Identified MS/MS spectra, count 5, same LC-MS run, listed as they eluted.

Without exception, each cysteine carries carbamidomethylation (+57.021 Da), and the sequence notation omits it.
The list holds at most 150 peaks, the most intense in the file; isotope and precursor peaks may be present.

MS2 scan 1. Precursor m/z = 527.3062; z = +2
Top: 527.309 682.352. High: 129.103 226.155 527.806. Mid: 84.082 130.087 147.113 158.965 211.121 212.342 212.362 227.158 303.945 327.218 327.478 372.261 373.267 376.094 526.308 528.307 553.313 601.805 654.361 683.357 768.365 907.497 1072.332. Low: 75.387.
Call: ARVPEEPKK
Assignment confidence: 98%
Not ruled out: none close
Modifications: none
Elemental formula: C46H80N14O14
Bond coverage: 4 of 8
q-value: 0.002
Organism: Mus musculus
Fragment assignments:
84.082 immonium K-NH3
129.103 y1-H2O
130.087 y1-NH3
147.113 y1
211.121 b2-NH3
226.155 PK internal
227.158 PK internal isotope
327.218 b3
372.261 y3
373.267 y3 isotope
527.309 precursor(2+)
527.806 precursor(2+) isotope
528.307 precursor(2+) 2nd isotope
553.313 b5
654.361 a6
682.352 b6
683.357 b6 isotope
907.497 b8

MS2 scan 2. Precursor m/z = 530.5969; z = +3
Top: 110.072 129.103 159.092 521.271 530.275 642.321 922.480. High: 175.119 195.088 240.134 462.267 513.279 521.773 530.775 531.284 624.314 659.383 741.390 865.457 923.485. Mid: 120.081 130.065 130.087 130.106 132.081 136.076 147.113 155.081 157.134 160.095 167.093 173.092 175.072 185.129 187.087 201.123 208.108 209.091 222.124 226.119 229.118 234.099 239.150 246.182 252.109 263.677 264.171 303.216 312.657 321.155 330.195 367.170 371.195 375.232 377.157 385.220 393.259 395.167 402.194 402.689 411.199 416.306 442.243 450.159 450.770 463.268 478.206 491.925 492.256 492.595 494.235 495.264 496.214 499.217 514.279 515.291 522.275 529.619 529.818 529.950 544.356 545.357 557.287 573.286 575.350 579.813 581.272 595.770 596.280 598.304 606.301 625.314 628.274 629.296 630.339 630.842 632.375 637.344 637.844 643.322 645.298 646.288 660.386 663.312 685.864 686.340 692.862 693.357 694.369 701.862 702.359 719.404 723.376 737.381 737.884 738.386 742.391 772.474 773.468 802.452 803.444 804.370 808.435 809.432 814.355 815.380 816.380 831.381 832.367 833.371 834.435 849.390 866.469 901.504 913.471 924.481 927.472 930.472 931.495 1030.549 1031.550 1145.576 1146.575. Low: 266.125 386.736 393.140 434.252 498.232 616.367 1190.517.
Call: QKGSDFWVEAGHTK
Assignment confidence: 99%
Not ruled out: none close
Modifications: none
Elemental formula: C71H104N20O22
Bond coverage: 7 of 13
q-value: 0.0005
Organism: Mus musculus
Fragment assignments:
110.072 immonium H
120.081 immonium F
129.103 y1-H2O
130.087 y1-NH3
130.106 y1-H2O isotope
147.113 y1
159.092 immonium W
160.095 immonium W isotope
239.150 b2-H2O
240.134 b2-NH3
266.125 AGH internal
312.657 y6-H2O(2+)
367.170 AGHT internal
371.195 y7(2+)
385.220 y3
395.167 EAGH internal
442.243 y4
495.264 y5-H2O
498.232 b5-H2O
499.217 b5-NH3
513.279 y5
514.279 y5 isotope
624.314 y6-H2O
625.314 y6-H2O isotope
642.321 y6
643.322 y6 isotope
645.298 b6-H2O
646.288 b6-NH3
663.312 b6
723.376 y7-H2O
741.390 y7
742.391 y7 isotope
831.381 b7-H2O
832.367 b7-NH3
833.371 b7-NH3 isotope
849.390 b7
927.472 y8
Looks chimeric with: IAEKDEEIDQLKR/3 at m/z 529.62, with y1 175.119, b2 185.129, y2 303.216, y4 544.356, y5 659.383, b6 686.340, y6 772.474, b7 815.380, y8 1030.549, y9 1145.576

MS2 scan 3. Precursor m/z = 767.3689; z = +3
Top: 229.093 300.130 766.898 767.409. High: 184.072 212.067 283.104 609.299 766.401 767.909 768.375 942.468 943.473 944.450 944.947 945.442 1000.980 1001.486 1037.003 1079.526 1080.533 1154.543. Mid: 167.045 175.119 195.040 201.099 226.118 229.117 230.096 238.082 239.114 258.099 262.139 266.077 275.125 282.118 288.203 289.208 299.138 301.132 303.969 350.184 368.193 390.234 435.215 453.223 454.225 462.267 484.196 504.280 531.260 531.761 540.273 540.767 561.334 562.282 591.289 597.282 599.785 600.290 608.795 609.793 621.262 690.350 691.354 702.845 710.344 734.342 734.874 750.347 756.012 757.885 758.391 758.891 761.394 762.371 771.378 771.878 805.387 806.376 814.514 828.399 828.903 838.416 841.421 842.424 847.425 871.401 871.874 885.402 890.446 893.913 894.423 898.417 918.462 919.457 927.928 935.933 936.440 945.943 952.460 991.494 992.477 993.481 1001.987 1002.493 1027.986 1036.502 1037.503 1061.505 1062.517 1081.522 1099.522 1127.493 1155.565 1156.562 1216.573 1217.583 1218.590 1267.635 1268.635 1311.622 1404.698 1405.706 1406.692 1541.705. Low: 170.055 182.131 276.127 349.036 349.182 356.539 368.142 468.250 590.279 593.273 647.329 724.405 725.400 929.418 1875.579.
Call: NNAITMNHHLYTEAWNKDK
Assignment confidence: 99%
Not ruled out: none close
Modifications: none
Elemental formula: C100H150N30O31S
Bond coverage: 16 of 18
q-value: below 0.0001
Organism: Mus musculus
Fragment assignments:
201.099 a2
212.067 b2-NH3
229.093 b2
230.096 b2 isotope
262.139 y2
275.125 HH internal
276.127 HH internal isotope
282.118 b3-H2O
283.104 b3-NH3
300.130 b3
301.132 WN internal
390.234 y3
484.196 TMNH internal
504.280 y4
690.350 y5
691.354 y5 isotope
702.845 y11(2+)
761.394 y6
762.371 y12-H2O(2+)
771.378 y12(2+)
771.878 y12(2+) isotope
828.399 y13(2+)
828.903 y13(2+) isotope
885.402 y14-NH3(2+)
890.446 y7
893.913 y14(2+)
935.933 y15-NH3(2+)
936.440 y15-NH3(2+) isotope
944.450 y15(2+)
944.947 y15(2+) isotope
945.442 y15(2+) 2nd isotope
945.943 y15(2+) 3rd isotope
991.494 y8
992.477 y16-NH3(2+)
1000.980 y16(2+)
1001.486 y16(2+) isotope
1001.987 y16(2+) 2nd isotope
1002.493 y16(2+) 3rd isotope
1027.986 y17-NH3(2+)
1036.502 y17(2+)
1037.003 y17(2+) isotope
1037.503 y17(2+) 2nd isotope
1154.543 y9
1267.635 y10
1268.635 y10 isotope
1404.698 y11
1405.706 y11 isotope

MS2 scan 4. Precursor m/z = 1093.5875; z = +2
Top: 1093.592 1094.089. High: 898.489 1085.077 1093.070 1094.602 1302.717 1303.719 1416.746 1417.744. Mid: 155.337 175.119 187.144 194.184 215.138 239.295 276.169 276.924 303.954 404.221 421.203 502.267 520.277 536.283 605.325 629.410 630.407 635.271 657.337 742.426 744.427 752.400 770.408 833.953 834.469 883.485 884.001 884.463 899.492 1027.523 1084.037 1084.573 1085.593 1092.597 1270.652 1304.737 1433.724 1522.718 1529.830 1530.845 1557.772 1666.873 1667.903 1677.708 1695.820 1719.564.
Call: EYKVHINPNSLFDVQVKR
Assignment confidence: 90%
Not ruled out: none close
Modifications: none
Elemental formula: C99H156N28O28
Bond coverage: 8 of 17
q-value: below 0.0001
Fragment assignments:
175.119 y1
421.203 b3
502.267 b4-H2O
520.277 b4
629.410 y5
657.337 b5
742.426 a6
744.427 y6
752.400 b6-H2O
770.408 b6
833.953 y14(2+)
883.485 y15(2+)
884.463 b7
1084.573 precursor-H2O(2+)
1085.077 precursor-H2O(2+) isotope
1093.592 precursor(2+)
1094.089 precursor(2+) isotope
1302.717 y11
1303.719 y11 isotope
1416.746 y12
1417.744 y12 isotope
1529.830 y13
1530.845 y13 isotope
1557.772 b13
1666.873 y14
Looks chimeric with: TIFKDFYELEPHKFQNK/2 at m/z 1092.56, with b2 215.138, y4 536.283, b5 605.325, y7 898.489, y8 1027.523

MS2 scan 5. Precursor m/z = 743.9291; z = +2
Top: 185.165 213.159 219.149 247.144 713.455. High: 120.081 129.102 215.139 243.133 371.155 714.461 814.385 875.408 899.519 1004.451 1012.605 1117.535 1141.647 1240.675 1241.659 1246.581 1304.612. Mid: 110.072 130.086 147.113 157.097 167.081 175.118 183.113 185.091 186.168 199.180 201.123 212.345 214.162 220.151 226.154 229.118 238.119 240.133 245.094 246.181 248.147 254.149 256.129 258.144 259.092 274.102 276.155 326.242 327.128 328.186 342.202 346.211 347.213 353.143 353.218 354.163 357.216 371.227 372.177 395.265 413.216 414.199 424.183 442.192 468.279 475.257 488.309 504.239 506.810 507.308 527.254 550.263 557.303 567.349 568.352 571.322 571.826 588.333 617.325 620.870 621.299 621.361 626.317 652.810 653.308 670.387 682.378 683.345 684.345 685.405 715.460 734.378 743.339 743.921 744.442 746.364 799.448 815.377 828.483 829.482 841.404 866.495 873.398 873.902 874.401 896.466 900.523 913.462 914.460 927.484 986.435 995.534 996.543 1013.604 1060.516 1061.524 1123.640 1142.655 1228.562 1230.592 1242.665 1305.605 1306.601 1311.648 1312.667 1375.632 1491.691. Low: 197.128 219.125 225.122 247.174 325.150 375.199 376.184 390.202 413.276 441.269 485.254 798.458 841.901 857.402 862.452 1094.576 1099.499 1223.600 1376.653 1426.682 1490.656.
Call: FVVELADPKLEVK
Assignment confidence: 99%
Not ruled out: none close
Modifications: none
Elemental formula: C70H115N15O20
Bond coverage: 10 of 12
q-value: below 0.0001
Organism: Mus musculus
Fragment assignments:
120.081 immonium F
129.102 y1-H2O
130.086 y1-NH3
147.113 y1
219.149 a2
220.151 a2 isotope
246.181 y2
247.144 b2
248.147 b2 isotope
328.186 VVE internal
342.202 VEL internal
346.211 b3
347.213 b3 isotope
353.218 KLE-H2O internal
357.216 y3-H2O
371.227 KLE internal
441.269 VVEL internal
468.279 PKLE internal
475.257 b4
488.309 y4
506.810 y9(2+)
507.308 y9(2+) isotope
567.349 PKLEV internal
568.352 PKLEV internal isotope
571.322 y10(2+)
571.826 y10(2+) isotope
588.333 b5
620.870 y11(2+)
670.387 y12(2+)
713.455 y6
714.461 y6 isotope
715.460 y6 2nd isotope
828.483 y7
829.482 y7 isotope
899.519 y8
900.523 y8 isotope
1012.605 y9
1013.604 y9 isotope
1123.640 y10-H2O
1141.647 y10
1142.655 y10 isotope
1241.659 b11
1242.665 b11 isotope
Looks chimeric with: IEELEEEIEAER/2 at m/z 744.86, with y1 175.118, b2 243.133, b3 372.177, y3 375.199, y4 504.239, y5 617.325, y6 746.364, y7 875.408, y8 1004.451, y9 1117.535, y10 1246.581

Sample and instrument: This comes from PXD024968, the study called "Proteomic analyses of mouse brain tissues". In terms of species, the sample is from Mus musculus. Tissue proteins run briefly into an SDS-PAGE gel, single band excised, trypsin digested; label-free shotgun LC-MS/MS on a Q Exactive HF; Mascot search against mouse SwissProt. enzyme=trypsin. Run on Q Exactive HF, fragmented with HCD.